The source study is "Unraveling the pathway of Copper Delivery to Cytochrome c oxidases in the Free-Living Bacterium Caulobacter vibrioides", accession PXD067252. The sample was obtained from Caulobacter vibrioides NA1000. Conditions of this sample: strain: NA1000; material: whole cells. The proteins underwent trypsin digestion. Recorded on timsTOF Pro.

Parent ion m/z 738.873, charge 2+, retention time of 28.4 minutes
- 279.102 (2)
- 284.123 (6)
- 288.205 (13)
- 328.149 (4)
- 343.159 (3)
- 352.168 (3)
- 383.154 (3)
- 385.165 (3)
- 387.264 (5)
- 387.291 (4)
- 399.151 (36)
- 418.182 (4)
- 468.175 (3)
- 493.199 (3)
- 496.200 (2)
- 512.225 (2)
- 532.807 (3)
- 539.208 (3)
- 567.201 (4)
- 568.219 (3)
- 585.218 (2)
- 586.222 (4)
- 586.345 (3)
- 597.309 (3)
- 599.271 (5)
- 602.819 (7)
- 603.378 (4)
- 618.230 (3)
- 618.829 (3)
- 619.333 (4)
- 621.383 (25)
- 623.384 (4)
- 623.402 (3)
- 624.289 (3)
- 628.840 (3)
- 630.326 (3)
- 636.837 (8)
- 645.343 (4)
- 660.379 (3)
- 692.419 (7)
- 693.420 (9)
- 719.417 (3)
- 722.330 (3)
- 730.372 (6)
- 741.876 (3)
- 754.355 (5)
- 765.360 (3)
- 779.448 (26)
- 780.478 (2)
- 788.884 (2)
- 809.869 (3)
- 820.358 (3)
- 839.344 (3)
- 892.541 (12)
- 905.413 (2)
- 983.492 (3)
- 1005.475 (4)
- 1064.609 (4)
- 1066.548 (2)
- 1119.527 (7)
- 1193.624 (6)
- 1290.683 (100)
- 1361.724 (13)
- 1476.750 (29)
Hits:
* DAPEGDLSAPHVIR, 0.99
Mods: none
Calculated mass: 1475.7369 Da
Matched intensity: 66%
Protein's organism: Caulobacter vibrioides
Measured neutral mass: 1475.731 Da
Residues whose order the peaks leave open: E4-D6, P10-H11, I13-R14
Labelled peaks: 1290.683: y12, 399.151: internal PEGD, 1476.750: prec, 779.448: y7, 621.383: y5, 288.205: y2, 1361.724: y13, 892.541: y8, 636.837: y12-H2O^2, 692.419: y6, 1193.624: y11, 284.123: b3, 730.372: prec-NH3^2, 599.271: internal PEGDLS, 387.264: y3, 567.201: b6-H2O, 597.309: y11^2, 585.218: b6